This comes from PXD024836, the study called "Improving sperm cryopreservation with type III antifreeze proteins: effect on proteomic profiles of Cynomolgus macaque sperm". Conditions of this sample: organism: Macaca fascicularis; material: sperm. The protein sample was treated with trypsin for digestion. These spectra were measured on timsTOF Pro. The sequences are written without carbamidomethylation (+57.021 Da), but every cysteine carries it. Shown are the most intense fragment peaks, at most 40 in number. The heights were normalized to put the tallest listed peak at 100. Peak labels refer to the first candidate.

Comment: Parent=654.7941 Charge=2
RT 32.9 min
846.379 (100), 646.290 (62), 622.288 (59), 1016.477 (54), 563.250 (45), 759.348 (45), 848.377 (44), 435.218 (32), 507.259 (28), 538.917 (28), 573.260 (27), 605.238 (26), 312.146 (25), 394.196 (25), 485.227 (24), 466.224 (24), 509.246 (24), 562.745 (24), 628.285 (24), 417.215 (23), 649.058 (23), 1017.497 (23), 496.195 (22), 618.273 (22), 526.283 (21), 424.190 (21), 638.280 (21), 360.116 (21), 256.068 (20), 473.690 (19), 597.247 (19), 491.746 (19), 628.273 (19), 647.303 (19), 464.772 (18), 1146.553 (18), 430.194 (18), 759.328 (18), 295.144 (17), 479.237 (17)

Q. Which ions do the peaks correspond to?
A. y7 at 846.379; precursor-17(2+) at 646.290; y5 at 622.288; y9 at 1016.477; y6 at 759.348; y4 at 507.259; y10(2+) at 573.260

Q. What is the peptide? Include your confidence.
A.
1. YEGISHDFQGR (prob. 0.99)

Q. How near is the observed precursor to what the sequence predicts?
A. The calculated m/z comes out at 654.8020, for an error of -12.1 ppm.

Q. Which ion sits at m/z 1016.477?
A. m/z 1016.477 is due to y9, that is, the last 9 residues (GISHDFQGR), charge 1+.